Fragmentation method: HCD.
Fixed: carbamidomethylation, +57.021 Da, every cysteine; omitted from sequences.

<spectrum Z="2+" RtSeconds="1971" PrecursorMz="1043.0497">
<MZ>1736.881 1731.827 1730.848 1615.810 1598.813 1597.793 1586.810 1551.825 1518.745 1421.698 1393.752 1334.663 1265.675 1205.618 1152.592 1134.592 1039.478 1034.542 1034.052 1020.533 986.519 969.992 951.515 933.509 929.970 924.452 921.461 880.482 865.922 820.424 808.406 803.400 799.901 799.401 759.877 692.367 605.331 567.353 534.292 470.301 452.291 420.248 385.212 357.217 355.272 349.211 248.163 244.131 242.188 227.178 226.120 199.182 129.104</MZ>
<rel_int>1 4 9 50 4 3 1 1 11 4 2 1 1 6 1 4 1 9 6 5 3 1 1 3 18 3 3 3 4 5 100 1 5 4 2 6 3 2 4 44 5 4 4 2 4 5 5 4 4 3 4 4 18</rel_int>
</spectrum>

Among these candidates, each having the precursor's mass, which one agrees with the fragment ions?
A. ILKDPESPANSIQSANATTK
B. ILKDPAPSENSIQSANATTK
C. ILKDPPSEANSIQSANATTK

C, which is ILKDPPSEANSIQSANATTK. Matching the b and y ions to the spectrum gives 31 for A, 29 for B and 33 for C.

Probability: 0.99
Labelled peaks: 248.163 [y2], 349.211 [y3], 420.248 [y4], 534.292 [y5], 605.331 [y6], 692.367 [y7], 820.424 [y8], 933.509 [y9], 1020.533 [y10], 1134.592 [y11], 1205.618 [y12], 1334.663 [y13], 1421.698 [y14], 1518.745 [y15], 759.877 [y15++], 1615.810 [y16], 808.406 [y16++], 1730.848 [y17], 865.922 [y17++], 929.970 [y18++], 986.519 [y19++], 227.178 [b2], 355.272 [b3], 470.301 [b4], 567.353 [b5], 880.482 [b8], 951.515 [b9], 1152.592 [b11], 1265.675 [b12], 1393.752 [b13], 1551.825 [b15], 1736.881 [b17], 969.992 [b19++], 129.104 [y1-H2O], 803.400 [y8-NH3], 1597.793 [y16-H2O], 799.401 [y16-H2O++], 799.901 [y16-NH3++], 921.461 [y18-NH3++], 452.291 [b4-H2O], 199.182 [a2], 1034.052 [precursor-H2O++], 1034.542 [precursor-NH3++], 242.188 [int. LK], 244.131 [int. KD], 357.217 [int. LKD]